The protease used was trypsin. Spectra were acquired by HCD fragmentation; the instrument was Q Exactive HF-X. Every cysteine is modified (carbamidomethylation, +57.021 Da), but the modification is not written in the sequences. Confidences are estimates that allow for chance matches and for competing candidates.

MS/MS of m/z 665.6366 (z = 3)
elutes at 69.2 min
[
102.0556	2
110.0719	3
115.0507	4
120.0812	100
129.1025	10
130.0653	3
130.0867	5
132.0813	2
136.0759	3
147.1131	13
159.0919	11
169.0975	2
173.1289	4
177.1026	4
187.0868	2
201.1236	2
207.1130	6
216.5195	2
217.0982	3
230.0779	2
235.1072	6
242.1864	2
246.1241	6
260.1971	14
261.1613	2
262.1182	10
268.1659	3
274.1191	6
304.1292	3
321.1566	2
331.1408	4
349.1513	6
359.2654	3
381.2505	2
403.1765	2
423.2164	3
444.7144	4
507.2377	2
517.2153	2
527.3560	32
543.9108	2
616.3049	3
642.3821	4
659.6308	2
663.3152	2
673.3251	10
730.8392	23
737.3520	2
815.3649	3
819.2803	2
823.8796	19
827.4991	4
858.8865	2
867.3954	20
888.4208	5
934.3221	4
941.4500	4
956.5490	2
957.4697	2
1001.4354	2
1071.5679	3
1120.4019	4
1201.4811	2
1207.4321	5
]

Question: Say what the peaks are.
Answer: y1 147.1131, y2 260.1971, y3 359.2654, y5 527.3560, y6 642.3821, y8 827.4991, y9 956.5490, y10 1071.5679, y11^2 616.3049, y12^2 673.3251, y13^2 730.8392, y14^2 823.8796, y15^2 867.3954, b2 115.0507, b3 262.1182, b4 349.1513, y1-18 129.1025, y1-17 130.0867, y2-18 242.1864, y14-17^2 815.3649, y15-17^2 858.8865, b4-18 331.1408, b5-18 517.2153, a4 321.1566, precursor-18^3 659.6308, internal PA 169.0975, internal FS-28 207.1130, internal FS-18 217.0982, internal DN 230.0779, internal FS 235.1072, internal SW-28 246.1241, internal PAV 268.1659, internal SW 274.1191, internal PAVI 381.2505, imm(E) 102.0556, imm(F) 120.0812, imm(W) 159.0919

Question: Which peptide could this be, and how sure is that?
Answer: GGFSWDNCDEGKDPAVIK (confidence 0.99)

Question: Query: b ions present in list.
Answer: b2, b3 and b4.